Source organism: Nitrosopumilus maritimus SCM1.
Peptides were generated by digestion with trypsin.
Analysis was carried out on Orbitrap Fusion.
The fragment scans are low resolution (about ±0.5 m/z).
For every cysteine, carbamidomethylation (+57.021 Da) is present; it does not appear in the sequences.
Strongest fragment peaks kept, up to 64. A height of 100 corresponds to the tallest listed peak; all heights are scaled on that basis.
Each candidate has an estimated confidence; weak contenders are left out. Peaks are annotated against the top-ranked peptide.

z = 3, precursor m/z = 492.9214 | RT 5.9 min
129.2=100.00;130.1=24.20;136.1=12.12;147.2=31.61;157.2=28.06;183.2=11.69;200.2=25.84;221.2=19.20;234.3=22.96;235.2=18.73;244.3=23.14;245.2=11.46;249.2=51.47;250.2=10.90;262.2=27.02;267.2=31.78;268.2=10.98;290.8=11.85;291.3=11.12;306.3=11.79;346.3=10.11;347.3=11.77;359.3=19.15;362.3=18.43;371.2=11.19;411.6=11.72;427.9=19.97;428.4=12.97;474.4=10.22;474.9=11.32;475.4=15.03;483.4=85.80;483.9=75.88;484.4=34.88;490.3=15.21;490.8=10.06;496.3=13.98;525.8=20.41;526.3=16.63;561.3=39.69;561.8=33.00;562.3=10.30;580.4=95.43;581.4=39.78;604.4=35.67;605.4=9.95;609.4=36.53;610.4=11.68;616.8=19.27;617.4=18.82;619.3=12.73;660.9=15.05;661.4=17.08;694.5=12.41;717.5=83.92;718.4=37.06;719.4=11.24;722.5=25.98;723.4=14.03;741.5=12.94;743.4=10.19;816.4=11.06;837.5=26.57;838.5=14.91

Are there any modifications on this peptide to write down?
Modifications to report: none.

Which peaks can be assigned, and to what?
y4 at 346.3, y5 at 483.4, y6 at 580.4, y7 at 717.5, y7^2+ at 359.3, y8 at 816.4, y9^2+ at 490.3, y10^2+ at 525.8, y11^2+ at 561.3, y13^2+ at 660.9, b2 at 157.2, b7 at 661.4, a2 at 129.2, a3 at 200.2, immonium Y at 136.1, y6 isotope at 581.4, y7 isotope at 718.4

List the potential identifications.
GVAQAAYVHPHGGGR - 99%

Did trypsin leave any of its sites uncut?
None present.